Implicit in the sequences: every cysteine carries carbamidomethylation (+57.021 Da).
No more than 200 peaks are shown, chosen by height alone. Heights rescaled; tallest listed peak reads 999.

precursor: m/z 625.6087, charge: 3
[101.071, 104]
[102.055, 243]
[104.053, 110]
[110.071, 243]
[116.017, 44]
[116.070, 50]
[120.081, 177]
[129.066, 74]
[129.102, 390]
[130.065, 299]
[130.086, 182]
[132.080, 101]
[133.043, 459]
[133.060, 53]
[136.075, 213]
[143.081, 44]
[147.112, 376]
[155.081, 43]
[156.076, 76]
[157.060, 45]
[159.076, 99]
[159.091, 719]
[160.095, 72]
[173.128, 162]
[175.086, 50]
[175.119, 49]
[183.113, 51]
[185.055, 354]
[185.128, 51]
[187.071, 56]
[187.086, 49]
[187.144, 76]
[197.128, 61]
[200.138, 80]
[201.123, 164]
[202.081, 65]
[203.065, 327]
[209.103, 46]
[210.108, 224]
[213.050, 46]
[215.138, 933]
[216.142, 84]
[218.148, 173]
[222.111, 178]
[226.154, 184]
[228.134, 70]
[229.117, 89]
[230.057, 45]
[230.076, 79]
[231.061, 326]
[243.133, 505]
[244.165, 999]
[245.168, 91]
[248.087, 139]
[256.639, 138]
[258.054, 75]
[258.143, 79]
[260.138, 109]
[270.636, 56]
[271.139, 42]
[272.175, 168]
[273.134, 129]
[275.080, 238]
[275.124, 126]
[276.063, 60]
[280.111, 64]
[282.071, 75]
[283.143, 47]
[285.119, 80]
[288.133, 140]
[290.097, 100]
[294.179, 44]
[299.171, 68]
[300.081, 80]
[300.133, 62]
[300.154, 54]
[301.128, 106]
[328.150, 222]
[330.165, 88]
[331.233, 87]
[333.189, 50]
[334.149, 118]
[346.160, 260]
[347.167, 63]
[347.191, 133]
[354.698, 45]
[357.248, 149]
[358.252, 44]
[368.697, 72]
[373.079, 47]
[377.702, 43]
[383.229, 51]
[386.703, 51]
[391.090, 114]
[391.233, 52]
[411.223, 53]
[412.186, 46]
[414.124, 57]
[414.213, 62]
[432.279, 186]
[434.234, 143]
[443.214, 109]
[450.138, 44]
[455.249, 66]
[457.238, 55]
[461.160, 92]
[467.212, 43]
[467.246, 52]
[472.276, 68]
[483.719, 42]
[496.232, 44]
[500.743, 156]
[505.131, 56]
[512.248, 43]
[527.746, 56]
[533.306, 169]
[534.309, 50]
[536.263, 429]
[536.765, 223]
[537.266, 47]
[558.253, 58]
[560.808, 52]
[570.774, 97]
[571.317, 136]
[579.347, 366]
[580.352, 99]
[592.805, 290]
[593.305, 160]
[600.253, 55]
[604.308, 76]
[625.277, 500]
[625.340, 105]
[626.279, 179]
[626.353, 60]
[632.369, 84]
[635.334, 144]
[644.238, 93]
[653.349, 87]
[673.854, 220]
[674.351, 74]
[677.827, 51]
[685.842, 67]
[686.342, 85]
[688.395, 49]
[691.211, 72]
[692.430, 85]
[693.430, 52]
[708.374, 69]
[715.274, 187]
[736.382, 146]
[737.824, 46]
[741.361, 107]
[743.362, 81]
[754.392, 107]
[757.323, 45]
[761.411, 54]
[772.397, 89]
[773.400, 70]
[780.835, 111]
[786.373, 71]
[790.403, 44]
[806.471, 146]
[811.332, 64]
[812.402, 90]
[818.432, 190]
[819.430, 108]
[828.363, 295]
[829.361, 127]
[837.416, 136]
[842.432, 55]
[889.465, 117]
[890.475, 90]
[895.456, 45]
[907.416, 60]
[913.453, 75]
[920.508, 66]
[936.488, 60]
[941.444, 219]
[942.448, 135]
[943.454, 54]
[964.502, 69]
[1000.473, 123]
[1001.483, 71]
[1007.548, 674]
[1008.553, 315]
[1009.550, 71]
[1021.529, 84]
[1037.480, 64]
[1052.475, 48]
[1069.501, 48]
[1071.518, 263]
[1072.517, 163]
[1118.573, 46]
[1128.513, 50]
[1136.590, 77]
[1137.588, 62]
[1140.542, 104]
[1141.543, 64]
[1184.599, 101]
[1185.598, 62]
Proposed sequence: no confident match

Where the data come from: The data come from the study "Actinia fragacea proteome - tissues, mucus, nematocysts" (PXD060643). The biological material was derived from Actinia fragacea. The sample: extract: SDT buffer protein extract, trypsin digest. The enzyme used for digestion was trypsin. Instrument = Q Exactive HF.